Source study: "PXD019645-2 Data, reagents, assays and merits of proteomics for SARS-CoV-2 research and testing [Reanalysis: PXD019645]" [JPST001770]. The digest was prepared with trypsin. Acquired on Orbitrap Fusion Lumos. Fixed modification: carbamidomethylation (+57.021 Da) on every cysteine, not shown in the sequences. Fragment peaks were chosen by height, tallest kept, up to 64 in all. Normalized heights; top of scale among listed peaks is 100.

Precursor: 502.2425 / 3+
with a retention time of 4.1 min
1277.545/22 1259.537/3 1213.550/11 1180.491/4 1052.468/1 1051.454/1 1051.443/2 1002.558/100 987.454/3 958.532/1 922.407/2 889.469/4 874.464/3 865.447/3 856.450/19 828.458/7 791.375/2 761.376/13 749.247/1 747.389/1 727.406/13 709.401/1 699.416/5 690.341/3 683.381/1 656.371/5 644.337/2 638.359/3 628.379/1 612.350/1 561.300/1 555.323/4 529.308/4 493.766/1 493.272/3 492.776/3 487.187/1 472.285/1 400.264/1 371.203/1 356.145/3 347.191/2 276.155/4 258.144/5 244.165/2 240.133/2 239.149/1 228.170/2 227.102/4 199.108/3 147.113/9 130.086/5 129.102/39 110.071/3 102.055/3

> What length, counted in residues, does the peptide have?
The peptide is 12 residues long.

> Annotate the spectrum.
102.055: E immonium
129.102: y1-H2O
130.086: y1-NH3
147.113: y1
228.170: b2
244.165: y2
400.264: y3
529.308: y4
644.337: y5
791.375: y6
922.407: y7
987.454: y8-CH4SO
1051.454: y8
1180.491: y9
1213.550: y10-CH4SO
1259.537: y10-H2O
1277.545: y10

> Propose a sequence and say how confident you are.
  VKPEEMM(+15.99)DERPK - 0.90
  VKPEEM(+15.99)MDERPK - 0.05
The fragments leave the site open.
Another precursor seems to contribute: VRDALTAEK/2 at m/z 501.78, with y2 276.155, y3 347.191, b3 371.203, b5 555.323, b6 656.371, b7 727.406, y7 747.389, b8 856.450